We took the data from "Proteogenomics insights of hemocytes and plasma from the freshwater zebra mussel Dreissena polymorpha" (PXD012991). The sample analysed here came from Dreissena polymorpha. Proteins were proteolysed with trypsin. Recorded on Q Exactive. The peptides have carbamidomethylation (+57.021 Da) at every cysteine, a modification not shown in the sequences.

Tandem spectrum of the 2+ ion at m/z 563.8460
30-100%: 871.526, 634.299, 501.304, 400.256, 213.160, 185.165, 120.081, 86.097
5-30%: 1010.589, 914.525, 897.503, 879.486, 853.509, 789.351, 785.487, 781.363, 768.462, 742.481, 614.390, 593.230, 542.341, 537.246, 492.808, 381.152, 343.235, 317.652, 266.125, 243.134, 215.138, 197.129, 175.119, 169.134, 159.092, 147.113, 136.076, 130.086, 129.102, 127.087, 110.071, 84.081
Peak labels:
185.165	a2
86.097	L/I immonium
501.304	y5
213.160	b2
400.256	y4
897.503	y8-NH3
614.390	y6
84.081	K-NH3 immonium
147.113	y1
129.102	y1-H2O
343.235	y3
914.525	y8
768.462	y7-NH3
130.086	y1-NH3
1010.589	y9-NH3
215.138	internal-LT
243.134	internal-LE
785.487	y7
169.134	internal-PV-CO
197.129	internal-PV
Sequence: VLEK[Carbamyl]LTGPVK (confidence 0.85); alternatively [Carbamyl]-VLEKLTGPVK (confidence 0.05)
Too few site-determining ions to place the modification firmly.
Modifications: carbamylation on K4 | Elemental formula: C51H91N13O15 | Theoretical neutral mass: 1125.6758 Da | Precursor error: +1.5 ppm | Explained intensity: 64% | From protein: Actin-related protein 2 (DPMN_071390, A0A9D3Z2V3) | Protein positions: 385-394 | Neutral mass: 1125.677 Da | Order taken from the database: V1-L2, P8-V9